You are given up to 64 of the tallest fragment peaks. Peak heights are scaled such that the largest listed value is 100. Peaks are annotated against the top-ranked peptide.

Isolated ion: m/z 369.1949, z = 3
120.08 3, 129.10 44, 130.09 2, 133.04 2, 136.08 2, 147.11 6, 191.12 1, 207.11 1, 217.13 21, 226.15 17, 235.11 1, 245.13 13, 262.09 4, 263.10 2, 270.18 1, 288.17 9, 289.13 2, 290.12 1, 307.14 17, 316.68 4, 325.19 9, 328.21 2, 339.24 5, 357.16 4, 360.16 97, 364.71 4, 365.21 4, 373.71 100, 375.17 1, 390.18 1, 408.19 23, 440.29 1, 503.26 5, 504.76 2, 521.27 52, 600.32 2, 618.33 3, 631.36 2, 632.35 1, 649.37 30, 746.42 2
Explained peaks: 147.11 [y1]; 307.14 [y2]; 408.19 [y3]; 521.27 [y4]; 649.37 [y5]; 325.19 [y5++]; 746.42 [y6]; 373.71 [y6++]; 504.76 [y8++]; 245.13 [b2]; 360.16 [b3]; 129.10 [y1-H2O]; 130.09 [y1-NH3]; 289.13 [y2-H2O]; 290.12 [y2-NH3]; 390.18 [y3-H2O]; 503.26 [y4-H2O]; 631.36 [y5-H2O]; 632.35 [y5-NH3]; 316.68 [y5-NH3++]; 364.71 [y6-H2O++]; 365.21 [y6-NH3++]; 217.13 [a2]; 226.15 [internal PK]; 235.11 [internal FD-CO]; 262.09 [internal TC(cam)]; 263.10 [internal FD]; 339.24 [internal PKI]; 357.16 [internal ITC(cam)-H2O]; 375.17 [internal ITC(cam)]; 440.29 [internal PKIT]; 600.32 [internal PKITC(cam)]; 120.08 [imm. F]; 133.04 [imm. C(cam)]
Best hit: PFDPKITC(cam)K - very strong
Mods: carbamidomethylation on C8 | Calculated monoisotopic mass: 1104.5638 Da | Error: -0.8 ppm | Explained intensity: 96% | Bonds covered: 8 of 8

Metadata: The sample: run type: standard. For these spectra the fragmentation method was HCD. No biological sample was used; the peptides were synthesised.